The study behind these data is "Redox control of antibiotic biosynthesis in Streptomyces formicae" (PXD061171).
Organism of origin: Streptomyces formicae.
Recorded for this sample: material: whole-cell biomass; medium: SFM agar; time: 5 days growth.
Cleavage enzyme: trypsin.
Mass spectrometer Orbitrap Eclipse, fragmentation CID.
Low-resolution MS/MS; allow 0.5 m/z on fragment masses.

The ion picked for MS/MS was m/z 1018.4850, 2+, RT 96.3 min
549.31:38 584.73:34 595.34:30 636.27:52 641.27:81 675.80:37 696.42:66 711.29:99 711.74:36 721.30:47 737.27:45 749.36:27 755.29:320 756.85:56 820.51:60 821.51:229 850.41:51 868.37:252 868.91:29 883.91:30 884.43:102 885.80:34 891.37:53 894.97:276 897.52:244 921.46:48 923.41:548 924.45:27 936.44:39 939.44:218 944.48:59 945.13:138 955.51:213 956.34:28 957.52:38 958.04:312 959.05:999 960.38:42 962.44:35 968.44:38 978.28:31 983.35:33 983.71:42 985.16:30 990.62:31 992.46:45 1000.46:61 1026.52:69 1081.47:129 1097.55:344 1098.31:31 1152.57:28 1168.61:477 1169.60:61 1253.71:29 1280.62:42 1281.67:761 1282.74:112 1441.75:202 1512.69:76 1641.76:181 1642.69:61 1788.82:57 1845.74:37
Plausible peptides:
1) [TMTpro]-EDFSTAAAALC[Carbamidomethyl]AEFGAT (high)
Formula: C82[13C]7H135N19[15N]2O31S
Theoretical neutral mass: 2034.9529 Da
Share of listed intensity explained: 50%
Bond coverage: 13 of 16
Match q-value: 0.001
Taxon: Streptomyces formicae
Residues whose order the peaks leave open: E1-D2, S4-T5, A16-T17
Assignments: b2 (549.31), y6 (595.34), b3 (696.42), y7-H2O (737.27), y7 (755.29), y8-H2O (850.41), y8 (868.37), b5 (884.43), y9-H2O (921.46), y9 (939.44), b6 (955.51), b6 isotope (956.34), y10-H2O (992.46), b7 (1026.52), y11 (1081.47), b8 (1097.55), y12 (1152.57), b9 (1168.61), b9 isotope (1169.60), b10 (1281.67), b10 isotope (1282.74), b11 (1441.75), b12 (1512.69), b13 (1641.76), b13 isotope (1642.69), b14 (1788.82), b15 (1845.74)